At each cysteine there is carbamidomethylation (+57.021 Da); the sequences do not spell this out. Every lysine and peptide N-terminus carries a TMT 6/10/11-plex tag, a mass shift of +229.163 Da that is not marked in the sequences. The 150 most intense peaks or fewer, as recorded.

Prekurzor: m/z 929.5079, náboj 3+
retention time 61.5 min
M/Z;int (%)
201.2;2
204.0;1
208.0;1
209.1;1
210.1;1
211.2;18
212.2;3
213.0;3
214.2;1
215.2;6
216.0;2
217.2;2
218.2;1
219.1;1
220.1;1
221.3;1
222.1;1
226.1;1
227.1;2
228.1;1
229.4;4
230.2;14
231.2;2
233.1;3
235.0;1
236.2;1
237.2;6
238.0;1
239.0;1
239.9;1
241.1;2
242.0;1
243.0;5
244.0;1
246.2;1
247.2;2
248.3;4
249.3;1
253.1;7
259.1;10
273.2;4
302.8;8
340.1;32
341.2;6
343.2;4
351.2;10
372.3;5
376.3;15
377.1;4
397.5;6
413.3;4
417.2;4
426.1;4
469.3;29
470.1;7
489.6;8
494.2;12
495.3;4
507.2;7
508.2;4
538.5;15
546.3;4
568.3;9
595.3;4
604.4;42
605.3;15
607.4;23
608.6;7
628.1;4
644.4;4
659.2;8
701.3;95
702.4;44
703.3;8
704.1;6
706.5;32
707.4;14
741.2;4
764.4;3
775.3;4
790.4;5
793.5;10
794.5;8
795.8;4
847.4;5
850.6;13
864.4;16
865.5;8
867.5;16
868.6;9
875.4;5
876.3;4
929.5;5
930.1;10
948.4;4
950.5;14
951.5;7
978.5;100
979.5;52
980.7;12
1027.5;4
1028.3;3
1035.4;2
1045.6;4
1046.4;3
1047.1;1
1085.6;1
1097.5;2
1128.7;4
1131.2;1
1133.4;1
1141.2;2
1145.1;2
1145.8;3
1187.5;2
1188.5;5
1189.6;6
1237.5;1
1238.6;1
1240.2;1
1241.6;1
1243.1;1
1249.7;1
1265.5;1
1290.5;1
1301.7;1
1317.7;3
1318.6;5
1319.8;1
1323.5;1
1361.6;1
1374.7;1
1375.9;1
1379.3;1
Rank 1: TYLVSGQPLEEVITYYPPMK
Conf.: 99%
Could also be: none
Precursor mass error: +0.0 ppm
Matched intensity: 57%
Cleavages seen: 15 of 19
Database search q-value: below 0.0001
Protein match: Prostaglandin E synthase 2 (Ptges2, Q8BWM0)
Position in protein: 173-192
Order not shown by the fragments: T1-Y2, L9-E10, E11-I13
Explained peaks: {"978.5": "b7", "701.3": "y4", "979.5": "b7 isotope", "702.4": "y4 isotope", "604.4": "y3", "706.5": "b4", "607.4": "b3", "864.4": "y5", "538.5": "b8(2+)", "605.3": "y3 isotope", "376.3": "y1", "950.5": "a7", "707.4": "b4 isotope", "850.6": "b6", "494.2": "b2", "793.5": "b5", "351.2": "y4(2+)", "302.8": "y3(2+)", "865.5": "y5 isotope", "608.6": "b3 isotope", "507.2": "y2", "495.3": "b2 isotope", "377.1": "y1 isotope", "1027.5": "y6", "1128.7": "y7", "1317.7": "b10"}

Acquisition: Derived from Mus musculus. Enzyme used for proteolysis: trypsin. Instrument used: Orbitrap Eclipse. Fragments were measured at unit resolution, so match them within 0.5 m/z.